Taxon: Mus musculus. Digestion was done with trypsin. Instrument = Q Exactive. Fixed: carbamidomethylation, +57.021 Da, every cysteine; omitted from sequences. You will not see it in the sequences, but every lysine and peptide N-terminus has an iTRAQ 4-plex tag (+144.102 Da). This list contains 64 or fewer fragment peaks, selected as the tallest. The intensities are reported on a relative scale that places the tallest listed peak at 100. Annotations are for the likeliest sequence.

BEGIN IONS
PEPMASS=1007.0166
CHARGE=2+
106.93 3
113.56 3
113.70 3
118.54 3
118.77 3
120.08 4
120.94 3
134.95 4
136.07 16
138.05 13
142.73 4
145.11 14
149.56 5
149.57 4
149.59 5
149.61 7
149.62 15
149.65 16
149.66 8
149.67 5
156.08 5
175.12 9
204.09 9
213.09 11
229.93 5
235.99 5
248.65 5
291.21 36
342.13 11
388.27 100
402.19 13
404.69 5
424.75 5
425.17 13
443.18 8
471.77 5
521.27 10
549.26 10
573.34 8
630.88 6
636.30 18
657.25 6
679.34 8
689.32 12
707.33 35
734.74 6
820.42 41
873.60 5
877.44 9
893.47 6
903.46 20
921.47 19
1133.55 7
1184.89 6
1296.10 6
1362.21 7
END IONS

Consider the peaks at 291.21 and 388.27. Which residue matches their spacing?
A gap of 97.06 fits proline (P), residue mass 97.05.

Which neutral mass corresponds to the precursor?
It comes to 2012.019 Da, via (m/z − 1.00728) × 2.

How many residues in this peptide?
15 amino acid residues.

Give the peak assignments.
291.21 (y1), 388.27 (y2), 402.19 (b2), 549.26 (b3), 636.30 (b4), 707.33 (b5), 820.42 (b6), 921.47 (b7), 1133.55 (b9), 877.44 (y14-H2O(2+)), 689.32 (b5-H2O), 903.46 (b7-H2O), 521.27 (a3), 679.34 (a5), 893.47 (a7), 213.09 (internal-PD), 342.13 (internal-PDE), 443.18 (internal-TPDE), 120.08 (Imm-F), 136.07 (Imm-Y), 145.11 (whole tag)

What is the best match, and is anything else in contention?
{"PCFSALTPDETYVPK": "99%"}

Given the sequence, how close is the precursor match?
The calculated value is m/z 1007.0157, and the resulting error is +0.9 ppm.

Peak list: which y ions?
y1 and y2.

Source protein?
Albumin (ALB, P02769, Bos taurus), residues 509 to 523.

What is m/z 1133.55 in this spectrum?
For m/z 1133.55, the assignment is b9: the first 9 residues (PCFSALTPD), charge 1+.